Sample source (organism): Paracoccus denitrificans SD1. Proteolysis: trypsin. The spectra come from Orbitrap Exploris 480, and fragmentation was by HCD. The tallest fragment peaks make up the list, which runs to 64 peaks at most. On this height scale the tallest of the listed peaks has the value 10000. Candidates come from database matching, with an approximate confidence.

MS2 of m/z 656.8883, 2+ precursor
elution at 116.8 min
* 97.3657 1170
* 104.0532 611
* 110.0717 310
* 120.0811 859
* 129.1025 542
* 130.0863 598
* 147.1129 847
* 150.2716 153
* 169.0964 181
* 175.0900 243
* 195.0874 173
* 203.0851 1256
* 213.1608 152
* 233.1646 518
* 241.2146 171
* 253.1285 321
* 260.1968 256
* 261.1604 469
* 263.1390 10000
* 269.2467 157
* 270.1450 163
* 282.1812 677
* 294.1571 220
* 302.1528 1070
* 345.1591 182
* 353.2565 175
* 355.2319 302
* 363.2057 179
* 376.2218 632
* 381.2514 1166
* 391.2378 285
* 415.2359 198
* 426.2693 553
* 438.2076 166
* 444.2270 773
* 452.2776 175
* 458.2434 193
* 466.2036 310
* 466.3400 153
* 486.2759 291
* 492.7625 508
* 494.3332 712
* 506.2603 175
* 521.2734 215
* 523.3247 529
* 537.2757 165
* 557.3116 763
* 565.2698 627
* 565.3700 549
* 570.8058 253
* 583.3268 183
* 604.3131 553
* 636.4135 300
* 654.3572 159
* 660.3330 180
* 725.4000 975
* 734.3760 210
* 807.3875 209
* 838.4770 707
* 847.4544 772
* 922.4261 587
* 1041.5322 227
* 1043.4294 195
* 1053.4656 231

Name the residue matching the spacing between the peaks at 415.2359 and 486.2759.
The residue matching the gap of 71.0400 is alanine (A), residue mass 71.0371.

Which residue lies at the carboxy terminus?
The residue is phenylalanine (F).

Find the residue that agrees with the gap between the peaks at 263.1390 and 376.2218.
The distance between the peaks is 113.0828, which fits the residue mass of leucine or isoleucine (L/I), 113.0841.

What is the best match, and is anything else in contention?
MAVIAAPALVLPF
Match confidence: 0.99

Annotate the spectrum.
imm. M 104.0532
imm. F 120.0811
int. AP 169.0964
a2 175.0900
b2 203.0851
int. VI 213.1608
y2 263.1390
int. PAL 282.1812
b3 302.1528
int. AVIA 355.2319
y3 376.2218
int. PALV 381.2514
b4 415.2359
b5 486.2759
int. PALVL 494.3332
b6 557.3116
b7 654.3572
b8 725.4000
b9 838.4770

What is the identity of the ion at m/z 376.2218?
Peak m/z 376.2218 -> y3: the last 3 residues (LPF), charge 1+.

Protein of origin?
TRAP C4-dicarboxylate transport system permease DctM subunit (Pden_4816, A1BBI3), residues 416 to 428.